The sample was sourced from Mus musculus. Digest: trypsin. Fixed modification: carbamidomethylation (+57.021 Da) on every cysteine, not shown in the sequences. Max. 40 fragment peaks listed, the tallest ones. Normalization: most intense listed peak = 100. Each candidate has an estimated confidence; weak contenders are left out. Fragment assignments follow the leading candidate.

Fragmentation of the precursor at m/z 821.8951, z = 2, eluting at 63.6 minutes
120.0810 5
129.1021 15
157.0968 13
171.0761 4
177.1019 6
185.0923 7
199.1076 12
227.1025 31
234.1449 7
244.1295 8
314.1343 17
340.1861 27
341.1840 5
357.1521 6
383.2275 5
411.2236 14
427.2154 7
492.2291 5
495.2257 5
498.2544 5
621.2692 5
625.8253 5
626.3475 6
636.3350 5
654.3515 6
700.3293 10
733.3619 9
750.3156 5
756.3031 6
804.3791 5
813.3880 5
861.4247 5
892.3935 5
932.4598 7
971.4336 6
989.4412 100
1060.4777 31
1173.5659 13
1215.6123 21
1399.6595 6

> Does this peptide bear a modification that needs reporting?
No.

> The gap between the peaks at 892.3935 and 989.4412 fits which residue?
The gap comes to 97.0477. The residue that fits is proline (P), residue mass 97.0528.

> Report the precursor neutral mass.
The calculation (m/z − 1.00728) × 2 returns 1641.776 Da.

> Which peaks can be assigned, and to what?
234.1449,y2+
492.2291,y4+
621.2692,y5+
750.3156,y6+
892.3935,y8+
989.4412,y9+
495.2257,y9++
1060.4777,y10+
1173.5659,y11+
1399.6595,y13+
700.3293,y13++
157.0968,b2+
244.1295,b3+
341.1840,b4+
654.3515,b7+
971.4336,y9-H2O+
636.3350,b7-H2O+
129.1021,a2+
626.3475,a7+
813.3880,precursor-NH3++
185.0923,internal SP
199.1076,internal PE-CO
227.1025,internal PE
314.1343,internal SPE
340.1861,internal PEL
411.2236,internal PELA

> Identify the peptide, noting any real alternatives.
GVSPELAPAAEEEESK (99%)

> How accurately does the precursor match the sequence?
+1.4 ppm, based on a calculated m/z of 821.8940.

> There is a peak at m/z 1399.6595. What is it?
Peak at m/z 1399.6595, assigned y13+: the last 13 residues (PELAPAAEEEESK), charge 1+.

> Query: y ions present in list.
y2, y4, y5, y6, y8, y9, y10, y11 and y13.

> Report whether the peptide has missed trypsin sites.
Zero missed sites.